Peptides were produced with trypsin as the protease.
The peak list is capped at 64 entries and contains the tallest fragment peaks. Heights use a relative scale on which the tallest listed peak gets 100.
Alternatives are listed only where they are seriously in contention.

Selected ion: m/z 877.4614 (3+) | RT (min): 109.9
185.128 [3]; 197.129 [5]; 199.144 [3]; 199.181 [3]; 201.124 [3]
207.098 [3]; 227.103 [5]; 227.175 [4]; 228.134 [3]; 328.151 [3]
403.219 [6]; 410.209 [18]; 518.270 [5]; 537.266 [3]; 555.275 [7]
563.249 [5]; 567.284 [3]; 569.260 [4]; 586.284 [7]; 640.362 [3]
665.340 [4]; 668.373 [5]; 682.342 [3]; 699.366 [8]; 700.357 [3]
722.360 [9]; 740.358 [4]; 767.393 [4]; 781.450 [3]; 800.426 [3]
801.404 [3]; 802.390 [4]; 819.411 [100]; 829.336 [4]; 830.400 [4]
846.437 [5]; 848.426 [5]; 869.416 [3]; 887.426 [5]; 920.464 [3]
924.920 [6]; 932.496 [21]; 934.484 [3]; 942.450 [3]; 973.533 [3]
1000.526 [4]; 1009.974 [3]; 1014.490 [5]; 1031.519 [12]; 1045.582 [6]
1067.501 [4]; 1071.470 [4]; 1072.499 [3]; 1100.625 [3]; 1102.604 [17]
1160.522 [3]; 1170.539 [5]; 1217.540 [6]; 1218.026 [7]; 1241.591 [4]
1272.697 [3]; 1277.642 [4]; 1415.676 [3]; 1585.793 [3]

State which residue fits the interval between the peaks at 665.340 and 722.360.
The difference is 57.020, which corresponds to glycine (G), residue mass 57.021.

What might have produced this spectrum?
IASENAIFGQPETGLGIIPGFGGTQR, 99%

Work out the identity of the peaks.
| m/z | ion |
|---|---|
| 518.27 | y5 |
| 665.34 | y6 |
| 722.36 | y7 |
| 819.41 | y8 |
| 410.21 | y8^2 |
| 932.50 | y9 |
| 1045.58 | y10 |
| 1102.60 | y11 |
| 1272.70 | y13 |
| 800.43 | y16^2 |
| 185.13 | b2 |
| 586.28 | b6 |
| 699.37 | b7 |
| 846.44 | b8 |
| 1031.52 | b10 |
| 1415.68 | b14 |
| 1585.79 | b16 |
| 801.40 | y8-H2O |
| 802.39 | y8-NH3 |
| 569.26 | b6-NH3 |
| 682.34 | b7-NH3 |
| 1014.49 | b10-NH3 |
| 199.18 | II-CO internal |
| 227.10 | PE internal |
| 227.18 | II internal |
| 228.13 | GLG internal |
| 328.15 | PET internal |
| 555.28 | PETGLG internal |

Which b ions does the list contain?
b2, b6, b7, b8, b10, b14 and b16.